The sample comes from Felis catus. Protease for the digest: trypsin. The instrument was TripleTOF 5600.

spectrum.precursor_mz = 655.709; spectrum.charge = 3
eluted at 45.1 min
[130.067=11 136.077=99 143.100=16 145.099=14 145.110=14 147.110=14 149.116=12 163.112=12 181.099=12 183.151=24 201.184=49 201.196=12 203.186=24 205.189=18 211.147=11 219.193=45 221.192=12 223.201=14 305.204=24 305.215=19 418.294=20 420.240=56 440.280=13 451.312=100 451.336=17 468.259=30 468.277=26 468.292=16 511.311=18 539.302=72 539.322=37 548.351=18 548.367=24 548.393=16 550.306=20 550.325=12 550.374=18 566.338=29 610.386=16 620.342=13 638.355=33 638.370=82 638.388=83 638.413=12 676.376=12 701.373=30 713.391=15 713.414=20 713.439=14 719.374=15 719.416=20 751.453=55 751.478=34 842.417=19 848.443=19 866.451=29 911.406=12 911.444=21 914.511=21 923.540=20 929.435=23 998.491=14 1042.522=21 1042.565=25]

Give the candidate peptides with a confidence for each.
  (itraq8)-YAVLYQPLFDK(itraq8) - very strong

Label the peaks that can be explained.
m/z 451.31: y1
m/z 136.08: immonium Y
m/z 638.39: b3
m/z 751.45: b4
m/z 539.32: b2
m/z 566.34: y2
m/z 468.28: b1
m/z 1042.57: b6
m/z 914.51: b5
m/z 713.41: y3
m/z 923.54: y5
m/z 511.31: a2
m/z 610.39: a3
m/z 440.28: a1

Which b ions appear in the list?
b1, b2, b3, b4, b5 and b6.

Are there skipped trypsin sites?
Zero.

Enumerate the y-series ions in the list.
y1, y2, y3 and y5.